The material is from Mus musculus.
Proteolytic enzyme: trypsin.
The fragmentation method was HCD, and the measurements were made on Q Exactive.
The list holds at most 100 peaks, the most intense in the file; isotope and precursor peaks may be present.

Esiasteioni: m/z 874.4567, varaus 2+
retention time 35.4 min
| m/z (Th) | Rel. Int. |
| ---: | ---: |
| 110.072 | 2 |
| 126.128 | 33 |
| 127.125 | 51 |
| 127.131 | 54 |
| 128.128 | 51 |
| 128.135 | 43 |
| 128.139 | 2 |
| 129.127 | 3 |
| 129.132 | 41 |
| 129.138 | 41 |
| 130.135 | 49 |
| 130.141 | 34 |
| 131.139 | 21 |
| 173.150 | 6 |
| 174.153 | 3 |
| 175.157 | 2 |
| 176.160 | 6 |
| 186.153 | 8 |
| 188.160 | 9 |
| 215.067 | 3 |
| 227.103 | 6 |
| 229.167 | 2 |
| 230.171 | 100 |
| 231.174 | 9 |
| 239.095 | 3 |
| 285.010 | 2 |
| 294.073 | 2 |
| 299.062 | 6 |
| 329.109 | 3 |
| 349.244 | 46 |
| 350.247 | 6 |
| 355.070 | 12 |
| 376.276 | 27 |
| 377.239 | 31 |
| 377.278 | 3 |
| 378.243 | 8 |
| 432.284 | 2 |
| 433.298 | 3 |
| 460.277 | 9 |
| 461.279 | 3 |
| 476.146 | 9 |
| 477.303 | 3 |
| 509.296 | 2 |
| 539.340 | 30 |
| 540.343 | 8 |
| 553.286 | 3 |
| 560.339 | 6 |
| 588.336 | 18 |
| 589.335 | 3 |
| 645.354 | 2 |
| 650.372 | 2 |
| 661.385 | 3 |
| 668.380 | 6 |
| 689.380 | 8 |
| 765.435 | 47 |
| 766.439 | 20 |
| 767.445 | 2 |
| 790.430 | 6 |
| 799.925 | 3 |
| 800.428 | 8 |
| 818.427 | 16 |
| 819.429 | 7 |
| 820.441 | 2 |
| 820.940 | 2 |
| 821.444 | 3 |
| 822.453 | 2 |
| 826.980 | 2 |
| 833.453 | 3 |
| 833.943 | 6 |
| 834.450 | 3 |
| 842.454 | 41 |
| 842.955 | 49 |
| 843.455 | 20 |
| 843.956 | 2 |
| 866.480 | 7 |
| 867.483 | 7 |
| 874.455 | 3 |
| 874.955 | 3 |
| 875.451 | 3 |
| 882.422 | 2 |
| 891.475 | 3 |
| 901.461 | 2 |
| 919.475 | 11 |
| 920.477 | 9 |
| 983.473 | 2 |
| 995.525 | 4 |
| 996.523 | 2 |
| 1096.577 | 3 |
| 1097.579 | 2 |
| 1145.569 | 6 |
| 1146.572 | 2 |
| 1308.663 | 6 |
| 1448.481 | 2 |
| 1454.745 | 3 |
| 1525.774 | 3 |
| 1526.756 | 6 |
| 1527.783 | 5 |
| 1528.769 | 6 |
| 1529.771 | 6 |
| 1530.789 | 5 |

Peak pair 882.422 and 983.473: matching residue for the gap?
Between the peaks lies a gap of 101.051, matching threonine (T), for which the residue mass is 101.048.

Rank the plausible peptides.
(+229.16)-FM(+15.99)QTETPEYK(+229.16) - firm, 99%

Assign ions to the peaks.
376.276 -> y1, 539.340 -> y2, 668.380 -> y3, 765.435 -> y4, 866.480 -> y5, 995.525 -> y6, 1096.577 -> y7, 377.239 -> b1, 882.422 -> b5, 983.473 -> b6, 650.372 -> y3-H2O, 460.277 -> b2-CH4SO, 588.336 -> b3-CH4SO, 689.380 -> b4-CH4SO, 818.427 -> b5-CH4SO, 919.475 -> b6-CH4SO, 1145.569 -> b8-CH4SO, 349.244 -> a1, 842.454 -> precursor-CH4SO^2, 874.455 -> precursor^2, 230.171 -> cleaved tag, 126.128 -> reporter ion, 127.125 -> reporter ion, 127.131 -> reporter ion, 128.128 -> reporter ion, 128.135 -> reporter ion, 128.139 -> reporter ion, 129.127 -> reporter ion, 129.132 -> reporter ion, 129.138 -> reporter ion, 130.135 -> reporter ion, 130.141 -> reporter ion, 131.139 -> reporter ion, 231.174 -> cleaved tag M+1, 350.247 -> a1 M+1, 377.278 -> y1 M+1, 378.243 -> b1 M+1, 461.279 -> b2-CH4SO M+1, 540.343 -> y2 M+1, 589.335 -> b3-CH4SO M+1, 766.439 -> y4 M+1, 767.445 -> y4 M+2, 819.429 -> b5-CH4SO M+1, 842.955 -> precursor-CH4SO^2 M+1, 843.455 -> precursor-CH4SO^2 M+2, 843.956 -> precursor-CH4SO^2 M+3, 867.483 -> y5 M+1, 874.955 -> precursor^2 M+1, 875.451 -> precursor^2 M+2, 920.477 -> b6-CH4SO M+1, 996.523 -> y6 M+1, 1097.579 -> y7 M+1, 1146.572 -> b8-CH4SO M+1

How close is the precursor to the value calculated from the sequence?
Since the calculated m/z is 874.4525, the error works out to +4.8 ppm.

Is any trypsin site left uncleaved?
There are none.

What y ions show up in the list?
y1, y2, y3, y4, y5, y6 and y7.